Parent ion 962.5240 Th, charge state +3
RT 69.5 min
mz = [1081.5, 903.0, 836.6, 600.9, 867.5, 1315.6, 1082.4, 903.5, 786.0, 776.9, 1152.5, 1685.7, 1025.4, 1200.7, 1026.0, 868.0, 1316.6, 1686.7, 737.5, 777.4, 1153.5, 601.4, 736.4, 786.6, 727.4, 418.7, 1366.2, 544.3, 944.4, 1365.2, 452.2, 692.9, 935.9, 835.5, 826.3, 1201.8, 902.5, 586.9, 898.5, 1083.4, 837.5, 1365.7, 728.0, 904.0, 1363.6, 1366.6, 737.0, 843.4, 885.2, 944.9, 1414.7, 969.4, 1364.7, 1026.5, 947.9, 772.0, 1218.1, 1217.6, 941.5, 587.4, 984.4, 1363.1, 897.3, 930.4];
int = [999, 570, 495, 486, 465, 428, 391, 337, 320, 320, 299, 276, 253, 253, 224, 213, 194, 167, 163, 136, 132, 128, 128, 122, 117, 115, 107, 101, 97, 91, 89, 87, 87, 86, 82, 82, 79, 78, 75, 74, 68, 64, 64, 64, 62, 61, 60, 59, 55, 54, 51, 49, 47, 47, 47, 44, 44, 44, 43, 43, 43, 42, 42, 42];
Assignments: 1081.5 (y10), 903.0 (b12²⁺), 836.6 (b2), 600.9 (b6²⁺), 867.5 (b11²⁺), 1315.6 (y12), 1082.4 (y10 M+1), 786.0 (b10²⁺), 1152.5 (y11), 1685.7 (y16), 1025.4 (y20²⁺), 1200.7 (b6), 1316.6 (y12 M+1), 1686.7 (y16 M+1), 737.5 (b1), 1153.5 (y11 M+1), 736.4 (b9²⁺), 727.4 (b9-H2O²⁺), 418.7 (b2²⁺), 544.3 (b5²⁺), 452.2 (y3), 692.9 (b8²⁺), 826.3 (y7), 1201.8 (b6 M+1), 837.5 (b2 M+1), 843.4 (y16²⁺), 1414.7 (y13), 1217.6 (b19²⁺), 984.4 (y9), 897.3 (y8)
Proposed peptide: (tmtpro)-K(tmtpro)VPPGLPSSVYAPSASTADYNR
Posterior probability: 99%
Calculated mass: 2884.5580 Da | Precursor error: -2.7 ppm | Backbone bonds with an ion: 13 of 21 | Protein: Transcription factor 4 (TCF4, P15884) | Measured neutral mass: 2884.550 Da | Residues whose order the peaks leave open: P3-G5, P7-S8, S16-D19, Y20-R22

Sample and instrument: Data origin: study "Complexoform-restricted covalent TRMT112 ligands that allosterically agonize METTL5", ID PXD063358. The sample was sourced from Homo sapiens. Peptides were generated by digestion with trypsin. Fragmented by CID. Low-resolution MS/MS; allow 0.5 m/z on fragment masses.